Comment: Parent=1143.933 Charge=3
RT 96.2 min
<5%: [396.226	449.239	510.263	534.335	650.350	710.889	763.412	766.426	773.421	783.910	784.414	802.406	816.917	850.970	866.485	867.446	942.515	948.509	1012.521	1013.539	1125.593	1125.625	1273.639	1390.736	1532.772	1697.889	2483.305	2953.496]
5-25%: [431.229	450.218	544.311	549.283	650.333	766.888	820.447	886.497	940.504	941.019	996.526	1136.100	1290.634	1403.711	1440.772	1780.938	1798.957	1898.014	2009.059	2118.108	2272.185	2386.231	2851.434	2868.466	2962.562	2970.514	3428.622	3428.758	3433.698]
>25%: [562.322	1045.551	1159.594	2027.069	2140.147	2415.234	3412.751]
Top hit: IFSLTPNLEPLSQSGITVEIMNPQGITVSSEK - 0.85 / IFSTLPNLEPLSQSGITVEIMNPQGITVSSEK - 0.15
These differ by one swap of neighbours.
Molecular formula: C151H249N37O51S; Explained intensity: 63%; Bonds covered: 19 of 31; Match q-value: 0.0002; Measured neutral mass: 3428.777 Da; Order not fixed by the main ion series: I1-T5, P6-N7, P10-S12, S14-I16, S29-K32
Interpreted peaks (first sequence): 450.22 y4, 549.28 y5 +V, 650.33 y6 +T, 763.41 y7 +I, 820.45 y8 +G, 948.51 y9 +Q, 1045.55 y10 +P, 1159.59 y11 +N, 1290.63 y12 +M, 1403.71 y13 +I, 1532.77 y14 +E, 766.89 y14 2+, 2118.11 y20, 2415.23 y23 +PLS, 2868.47 y27, 562.32 b5, 773.42 b7 +PN, 886.50 b8 +L, 1440.77 b13, 1697.89 b16 +SGI, 1798.96 b17 +T, 1898.01 b18 +V, 2027.07 b19 +E, 2140.15 b20 +I, 2851.43 y27-NH3, 544.31 b5-H2O, 1780.94 b17-H2O, 2009.06 b19-H2O, 2962.56 b28-H2O, 396.23 int(PQGI), 449.24 int(FSLT)

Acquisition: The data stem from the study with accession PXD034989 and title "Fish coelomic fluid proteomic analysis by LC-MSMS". Protease for the digest: trypsin. Spectra from timsTOF Pro.